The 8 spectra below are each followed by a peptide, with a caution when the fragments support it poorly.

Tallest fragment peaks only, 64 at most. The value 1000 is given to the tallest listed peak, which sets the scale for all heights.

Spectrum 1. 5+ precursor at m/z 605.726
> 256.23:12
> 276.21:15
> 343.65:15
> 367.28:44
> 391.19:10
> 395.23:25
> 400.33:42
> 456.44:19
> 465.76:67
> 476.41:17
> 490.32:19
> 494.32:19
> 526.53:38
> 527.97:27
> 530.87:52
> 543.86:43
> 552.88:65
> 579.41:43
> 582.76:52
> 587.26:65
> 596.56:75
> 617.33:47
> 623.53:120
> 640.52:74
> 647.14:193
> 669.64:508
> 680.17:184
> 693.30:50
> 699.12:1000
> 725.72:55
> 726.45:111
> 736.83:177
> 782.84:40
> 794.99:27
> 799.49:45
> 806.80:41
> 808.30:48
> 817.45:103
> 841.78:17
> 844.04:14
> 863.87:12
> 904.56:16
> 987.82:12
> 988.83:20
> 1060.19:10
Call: FGADVITILGVAEDASIKAAIEEAHKNNK
Assignment confidence: 0.90
Bond coverage: 7 of 28
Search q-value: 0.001
Taxon: Staphylococcus aureus
Assignments: y17+++ 623.53 | y5+ 640.52 | y18+++ 647.14 | y19+++ 680.17 | y20+++ 699.12 | b15++ or y21+++ 736.83 | b8-H2O+ 799.49 | y23+++ 808.30 | b8+ 817.45

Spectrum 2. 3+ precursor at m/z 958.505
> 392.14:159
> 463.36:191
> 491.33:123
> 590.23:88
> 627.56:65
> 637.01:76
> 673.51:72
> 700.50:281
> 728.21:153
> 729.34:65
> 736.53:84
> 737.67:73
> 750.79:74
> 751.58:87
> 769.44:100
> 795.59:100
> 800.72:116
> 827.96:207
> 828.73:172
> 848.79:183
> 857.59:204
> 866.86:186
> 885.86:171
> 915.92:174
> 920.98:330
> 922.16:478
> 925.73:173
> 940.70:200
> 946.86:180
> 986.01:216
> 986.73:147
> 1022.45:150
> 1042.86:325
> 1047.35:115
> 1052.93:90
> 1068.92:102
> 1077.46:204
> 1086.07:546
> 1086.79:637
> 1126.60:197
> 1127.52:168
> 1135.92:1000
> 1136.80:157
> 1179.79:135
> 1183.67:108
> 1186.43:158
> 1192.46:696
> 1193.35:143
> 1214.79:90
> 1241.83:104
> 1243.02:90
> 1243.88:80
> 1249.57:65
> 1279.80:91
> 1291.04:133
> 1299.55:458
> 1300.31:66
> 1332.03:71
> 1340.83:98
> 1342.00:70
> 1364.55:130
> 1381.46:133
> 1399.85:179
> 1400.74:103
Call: LYDVIVSLKENVTPVYDRHELNEK
Assignment confidence: 0.99
Bond coverage: 15 of 23
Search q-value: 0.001
Taxon: Staphylococcus aureus
Assignments: b3+ 392.14 | y7++ or a4+ 463.36 | b4+ 491.33 | y11++ 700.50 | y12++ 750.79 | y6+ 769.44 | y13++ 800.72 | y14++ 857.59 | y23+++ 920.98 | y15++ 922.16 | y7+ 925.73 | y16++ 986.01 | y8-H2O+ 1022.45 | y17++ 1042.86 | b18++ 1052.93 | y18++ 1086.07 | y19++ 1135.92 | b20++ or y9-NH3+ 1186.43 | y20++ 1192.46 | y21++ 1241.83 | y22++ or b22++ 1299.55 | b23++ 1364.55 | y11+ 1399.85 | y11+ 13C 1400.74

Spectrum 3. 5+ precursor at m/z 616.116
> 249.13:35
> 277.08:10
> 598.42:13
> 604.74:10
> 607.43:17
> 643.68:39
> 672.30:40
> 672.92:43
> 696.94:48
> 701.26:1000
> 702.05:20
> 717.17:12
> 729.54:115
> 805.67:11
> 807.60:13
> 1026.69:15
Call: YIDDRPYNITQHQLQLAEEIAFDRK
Assignment confidence: 0.60
Other contenders: something unlisted, probability 0.40
Assignments: a2+ 249.13

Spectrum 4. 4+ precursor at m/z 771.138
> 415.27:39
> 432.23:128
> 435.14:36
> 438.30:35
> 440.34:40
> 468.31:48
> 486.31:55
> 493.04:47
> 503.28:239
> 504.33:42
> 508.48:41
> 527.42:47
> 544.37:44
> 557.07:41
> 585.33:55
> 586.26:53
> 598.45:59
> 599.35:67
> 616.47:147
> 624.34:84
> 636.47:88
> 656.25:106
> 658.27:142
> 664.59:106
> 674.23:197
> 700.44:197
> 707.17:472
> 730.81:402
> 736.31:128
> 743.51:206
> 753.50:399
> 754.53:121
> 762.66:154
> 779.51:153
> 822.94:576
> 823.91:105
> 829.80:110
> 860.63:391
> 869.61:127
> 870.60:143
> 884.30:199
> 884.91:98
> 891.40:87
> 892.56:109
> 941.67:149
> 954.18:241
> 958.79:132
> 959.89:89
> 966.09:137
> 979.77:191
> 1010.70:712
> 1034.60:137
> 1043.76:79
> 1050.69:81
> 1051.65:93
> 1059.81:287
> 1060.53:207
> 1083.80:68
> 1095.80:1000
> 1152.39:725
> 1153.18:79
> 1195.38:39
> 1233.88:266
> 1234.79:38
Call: TNDKSQYLEDYNQHVAIVALYLANGNK
Assignment confidence: 0.90
Bond coverage: 9 of 26
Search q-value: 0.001
Taxon: Staphylococcus aureus
Assignments: y4-NH3+ 415.27 | y4+ 432.23 | y5-NH3+ 486.31 | y5+ 503.28 | y5+ 13C 504.33 | y6-NH3+ 599.35 | y6+ 616.47 | b16+++ 636.47 | b6+ or b17+++ 674.23 | b18+++ 707.17 | b19+++ 730.81 | b12++ 736.31 | y7+ 779.51 | b21+++ 822.94 | b23+++ 884.30 | y8+ 892.56 | b16++ 954.18 | b17++ 1010.70 | b19++ 1095.80 | b20++ 1152.39 | b21++ 1233.88

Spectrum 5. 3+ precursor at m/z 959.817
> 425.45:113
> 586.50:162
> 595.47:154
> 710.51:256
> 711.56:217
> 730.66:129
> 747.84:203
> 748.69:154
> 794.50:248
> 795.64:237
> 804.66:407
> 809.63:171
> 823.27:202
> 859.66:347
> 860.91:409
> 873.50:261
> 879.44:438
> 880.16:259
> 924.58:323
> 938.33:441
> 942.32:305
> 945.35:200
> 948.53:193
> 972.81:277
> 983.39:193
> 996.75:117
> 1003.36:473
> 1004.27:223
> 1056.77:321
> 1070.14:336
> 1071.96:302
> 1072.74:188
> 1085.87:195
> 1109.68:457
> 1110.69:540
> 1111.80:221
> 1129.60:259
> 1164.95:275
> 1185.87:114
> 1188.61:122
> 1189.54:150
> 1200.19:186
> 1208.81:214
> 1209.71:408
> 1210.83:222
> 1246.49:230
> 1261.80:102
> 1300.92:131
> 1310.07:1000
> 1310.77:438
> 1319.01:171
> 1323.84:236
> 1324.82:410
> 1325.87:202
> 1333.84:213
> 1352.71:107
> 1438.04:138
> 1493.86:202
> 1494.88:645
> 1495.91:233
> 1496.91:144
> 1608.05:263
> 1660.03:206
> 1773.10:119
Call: LETNYDHPFAFDNDLLIENLKDLK
Assignment confidence: 0.90
Bond coverage: 9 of 23
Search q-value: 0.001
Taxon: Staphylococcus aureus
Assignments: y6+ 730.66 | y7+ 859.66 | b7+ 873.50 | y22+++ 879.44 | y8+ 972.81 | y17++ 1003.36 | y18++ 1071.96 | y9+ 1085.87 | b10+ 1188.61 | b22-H2O++ 1300.92 | b22++ 1310.07

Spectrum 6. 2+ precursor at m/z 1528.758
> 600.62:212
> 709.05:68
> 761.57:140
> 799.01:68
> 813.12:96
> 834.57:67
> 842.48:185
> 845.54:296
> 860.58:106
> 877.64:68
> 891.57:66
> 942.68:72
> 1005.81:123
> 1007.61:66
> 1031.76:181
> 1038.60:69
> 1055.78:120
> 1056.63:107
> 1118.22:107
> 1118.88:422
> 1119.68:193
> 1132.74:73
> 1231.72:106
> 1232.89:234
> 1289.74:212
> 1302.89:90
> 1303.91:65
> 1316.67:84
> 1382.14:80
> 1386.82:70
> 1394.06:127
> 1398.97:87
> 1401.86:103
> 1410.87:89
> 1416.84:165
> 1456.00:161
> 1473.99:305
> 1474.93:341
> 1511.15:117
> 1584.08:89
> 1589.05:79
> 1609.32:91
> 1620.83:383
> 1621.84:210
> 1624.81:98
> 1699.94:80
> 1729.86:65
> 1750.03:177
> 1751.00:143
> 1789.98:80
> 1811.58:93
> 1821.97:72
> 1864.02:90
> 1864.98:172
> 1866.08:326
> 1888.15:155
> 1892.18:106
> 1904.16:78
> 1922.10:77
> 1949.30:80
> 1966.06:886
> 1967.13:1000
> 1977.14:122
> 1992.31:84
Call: unknown

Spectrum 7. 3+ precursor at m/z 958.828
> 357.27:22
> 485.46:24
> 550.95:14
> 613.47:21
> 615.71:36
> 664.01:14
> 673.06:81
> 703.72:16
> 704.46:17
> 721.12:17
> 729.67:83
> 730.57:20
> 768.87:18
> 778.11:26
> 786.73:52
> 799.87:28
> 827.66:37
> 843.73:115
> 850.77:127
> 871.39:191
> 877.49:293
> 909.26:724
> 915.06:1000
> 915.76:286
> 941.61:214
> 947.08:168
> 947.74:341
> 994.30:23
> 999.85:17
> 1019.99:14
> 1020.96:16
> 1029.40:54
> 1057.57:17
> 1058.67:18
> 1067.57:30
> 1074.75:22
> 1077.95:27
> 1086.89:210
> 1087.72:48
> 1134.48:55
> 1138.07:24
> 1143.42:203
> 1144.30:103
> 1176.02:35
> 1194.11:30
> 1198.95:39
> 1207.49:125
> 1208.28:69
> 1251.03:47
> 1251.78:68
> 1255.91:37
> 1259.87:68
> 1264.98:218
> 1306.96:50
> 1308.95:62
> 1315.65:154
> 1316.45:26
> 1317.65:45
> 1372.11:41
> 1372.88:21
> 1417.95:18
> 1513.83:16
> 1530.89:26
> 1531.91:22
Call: unidentified

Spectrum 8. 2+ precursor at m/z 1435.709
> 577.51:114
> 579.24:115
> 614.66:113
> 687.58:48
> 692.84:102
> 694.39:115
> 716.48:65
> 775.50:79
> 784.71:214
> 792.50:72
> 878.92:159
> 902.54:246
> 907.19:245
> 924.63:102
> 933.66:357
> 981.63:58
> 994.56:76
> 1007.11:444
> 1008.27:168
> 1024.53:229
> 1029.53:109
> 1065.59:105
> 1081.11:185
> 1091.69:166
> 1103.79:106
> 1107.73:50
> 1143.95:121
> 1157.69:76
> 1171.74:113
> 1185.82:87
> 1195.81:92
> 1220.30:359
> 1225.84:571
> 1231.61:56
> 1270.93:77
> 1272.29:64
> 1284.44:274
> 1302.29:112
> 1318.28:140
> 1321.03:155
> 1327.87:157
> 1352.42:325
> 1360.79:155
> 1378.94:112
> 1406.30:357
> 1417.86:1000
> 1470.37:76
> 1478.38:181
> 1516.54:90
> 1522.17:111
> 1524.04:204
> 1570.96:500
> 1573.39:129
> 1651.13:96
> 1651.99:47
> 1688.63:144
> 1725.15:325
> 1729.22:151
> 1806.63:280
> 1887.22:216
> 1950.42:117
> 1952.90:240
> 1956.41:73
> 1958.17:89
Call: unidentified

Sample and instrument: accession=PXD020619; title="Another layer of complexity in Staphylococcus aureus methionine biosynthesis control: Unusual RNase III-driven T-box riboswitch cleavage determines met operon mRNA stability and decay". The sample is from Staphylococcus aureus subsp. aureus str. Newman. The digestion used trypsin. Fragments were measured at unit resolution, so match them within 0.5 m/z.